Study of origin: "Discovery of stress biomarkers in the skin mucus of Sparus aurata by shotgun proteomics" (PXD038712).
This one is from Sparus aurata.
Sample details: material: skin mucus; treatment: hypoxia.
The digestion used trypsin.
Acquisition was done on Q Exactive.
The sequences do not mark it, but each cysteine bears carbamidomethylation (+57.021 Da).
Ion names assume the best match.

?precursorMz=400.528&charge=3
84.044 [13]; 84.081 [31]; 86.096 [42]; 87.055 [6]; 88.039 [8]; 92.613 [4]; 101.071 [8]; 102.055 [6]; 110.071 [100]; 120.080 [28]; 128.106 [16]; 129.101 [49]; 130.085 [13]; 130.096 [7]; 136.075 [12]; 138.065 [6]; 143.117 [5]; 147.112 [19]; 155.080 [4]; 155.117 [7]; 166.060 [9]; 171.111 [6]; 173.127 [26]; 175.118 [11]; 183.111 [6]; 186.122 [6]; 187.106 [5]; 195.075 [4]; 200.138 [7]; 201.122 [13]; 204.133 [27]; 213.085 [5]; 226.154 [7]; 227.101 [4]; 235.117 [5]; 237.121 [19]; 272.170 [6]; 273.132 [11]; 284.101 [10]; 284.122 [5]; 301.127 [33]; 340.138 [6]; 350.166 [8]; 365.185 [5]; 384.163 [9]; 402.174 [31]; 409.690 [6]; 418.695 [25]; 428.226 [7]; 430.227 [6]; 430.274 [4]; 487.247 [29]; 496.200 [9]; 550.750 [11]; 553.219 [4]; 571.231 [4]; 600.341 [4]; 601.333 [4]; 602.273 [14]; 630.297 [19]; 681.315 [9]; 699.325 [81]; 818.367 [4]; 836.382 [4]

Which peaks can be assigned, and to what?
[(147.112, "y1 +K"), (204.133, "y2 +G"), (430.227, "y4 +PE"), (487.247, "y5 +G"), (602.273, "y6 +D"), (699.325, "y7 +P"), (350.166, "y7++"), (836.382, "y8 +H"), (418.695, "y8++"), (550.750, "y10++ +TY"), (201.122, "b2 +VT"), (129.101, "y1-H2O"), (130.085, "y1-NH3"), (186.122, "y2-H2O"), (187.106, "y2-NH3"), (681.315, "y7-H2O"), (818.367, "y8-H2O"), (409.690, "y8-H2O++"), (183.111, "b2-H2O"), (173.127, "a2"), (155.080, "internal-GP"), (213.085, "internal-PD"), (227.101, "internal-PE"), (235.117, "internal-HP"), (273.132, "internal-YH-CO"), (284.122, "internal-GPE"), (301.127, "internal-YH"), (384.163, "internal-TYH-H2O"), (402.174, "internal-TYH"), (496.200, "internal-PDGPE"), (553.219, "internal-PDGPEG"), (84.044, "imm. E-H2O"), (84.081, "imm. K-NH3"), (88.039, "imm. D"), (102.055, "imm. E"), (110.071, "imm. H"), (136.075, "imm. Y")]

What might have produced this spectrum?
VTYHPDGPEGK
Estimated probability: 99%